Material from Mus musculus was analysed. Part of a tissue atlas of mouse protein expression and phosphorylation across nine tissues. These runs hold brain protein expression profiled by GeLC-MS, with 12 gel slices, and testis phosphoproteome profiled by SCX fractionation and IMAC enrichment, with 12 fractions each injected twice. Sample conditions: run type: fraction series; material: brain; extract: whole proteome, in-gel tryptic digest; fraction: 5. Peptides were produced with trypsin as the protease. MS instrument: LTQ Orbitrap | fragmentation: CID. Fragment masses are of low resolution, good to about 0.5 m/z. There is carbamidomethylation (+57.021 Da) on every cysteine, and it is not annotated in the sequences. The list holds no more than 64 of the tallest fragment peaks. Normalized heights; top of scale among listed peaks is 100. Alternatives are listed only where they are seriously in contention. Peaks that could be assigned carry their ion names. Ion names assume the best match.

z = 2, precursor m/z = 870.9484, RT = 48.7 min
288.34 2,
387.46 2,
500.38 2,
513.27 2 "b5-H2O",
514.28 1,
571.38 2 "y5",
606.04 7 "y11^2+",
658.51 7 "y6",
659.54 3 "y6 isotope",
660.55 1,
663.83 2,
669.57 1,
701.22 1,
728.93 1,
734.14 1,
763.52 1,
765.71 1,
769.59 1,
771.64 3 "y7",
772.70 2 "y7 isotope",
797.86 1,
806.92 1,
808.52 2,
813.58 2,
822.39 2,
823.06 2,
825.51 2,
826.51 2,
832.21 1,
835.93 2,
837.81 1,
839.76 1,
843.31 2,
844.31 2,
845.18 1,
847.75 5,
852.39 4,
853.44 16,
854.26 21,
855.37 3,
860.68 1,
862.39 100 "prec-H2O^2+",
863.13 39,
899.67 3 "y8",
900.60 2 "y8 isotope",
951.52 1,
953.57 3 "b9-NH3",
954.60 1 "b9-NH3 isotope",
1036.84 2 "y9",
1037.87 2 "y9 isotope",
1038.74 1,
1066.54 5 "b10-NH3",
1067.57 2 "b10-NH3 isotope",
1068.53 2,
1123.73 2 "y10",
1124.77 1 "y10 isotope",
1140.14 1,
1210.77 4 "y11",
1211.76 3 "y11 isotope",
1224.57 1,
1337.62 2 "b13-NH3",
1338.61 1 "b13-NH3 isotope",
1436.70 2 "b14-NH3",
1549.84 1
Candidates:
1. QSAEDSSHQISALVLR, very high
Mods: none
Elemental formula: C72H121N23O27
Mass error: +1.2 ppm
Share of listed intensity explained: 53%
Backbone bonds with an ion: 7 of 15
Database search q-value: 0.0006
Protein's organism: Mus musculus